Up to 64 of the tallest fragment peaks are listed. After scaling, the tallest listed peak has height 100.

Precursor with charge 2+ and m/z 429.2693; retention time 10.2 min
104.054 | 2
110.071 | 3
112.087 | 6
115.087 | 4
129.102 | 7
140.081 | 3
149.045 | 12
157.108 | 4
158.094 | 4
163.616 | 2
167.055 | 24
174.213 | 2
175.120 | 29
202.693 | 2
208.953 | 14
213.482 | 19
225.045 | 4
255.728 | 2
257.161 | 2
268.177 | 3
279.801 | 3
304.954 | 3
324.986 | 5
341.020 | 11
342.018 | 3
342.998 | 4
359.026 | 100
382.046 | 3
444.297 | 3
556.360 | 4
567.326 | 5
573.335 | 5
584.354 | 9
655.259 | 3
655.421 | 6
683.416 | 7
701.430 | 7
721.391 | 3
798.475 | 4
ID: RKEAVVR
Posterior probability: 99%
Not ruled out: none in contention
Modified residues: none
Elemental formula: C36H68N14O10
Precursor mass error: -0.3 ppm
Intensity explained: 26%
From protein: Small ribosomal subunit protein uS9 (rpsI, P9WH25)
Assignments:
104.054 | 2 <n/a>
110.071 | 3 <n/a>
112.087 | 6 <imm(R-NH3)>
115.087 | 4 <n/a>
129.102 | 7 <n/a>
140.081 | 3 <n/a>
149.045 | 12 <n/a>
157.108 | 4 <y1-H2O>
158.094 | 4 <y1-NH3>
163.616 | 2 <n/a>
167.055 | 24 <n/a>
174.213 | 2 <n/a>
175.120 | 29 <y1>
202.693 | 2 <n/a>
208.953 | 14 <n/a>
213.482 | 19 <n/a>
225.045 | 4 <n/a>
255.728 | 2 <n/a>
257.161 | 2 <y2-NH3>
268.177 | 3 <b2-NH3>
279.801 | 3 <n/a>
304.954 | 3 <n/a>
324.986 | 5 <n/a>
341.020 | 11 <n/a>
342.018 | 3 <n/a>
342.998 | 4 <n/a>
359.026 | 100 <n/a>
382.046 | 3 <n/a>
444.297 | 3 <y4>
556.360 | 4 <a5>
567.326 | 5 <b5-NH3>
573.335 | 5 <y5>
584.354 | 9 <b5>
655.259 | 3 <n/a>
655.421 | 6 <n/a>
683.416 | 7 <b6>
701.430 | 7 <y6>
721.391 | 3 <n/a>
798.475 | 4 <n/a>

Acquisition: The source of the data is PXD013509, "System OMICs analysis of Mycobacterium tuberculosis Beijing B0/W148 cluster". This sample is of Mycobacterium tuberculosis origin. Conditions of this sample: material: cells; medium: Middlebrook 7H9 with OADC; extract: whole-cell lysate, in-gel trypsin digest. Cleavage enzyme: trypsin. The instrument used was Q Exactive.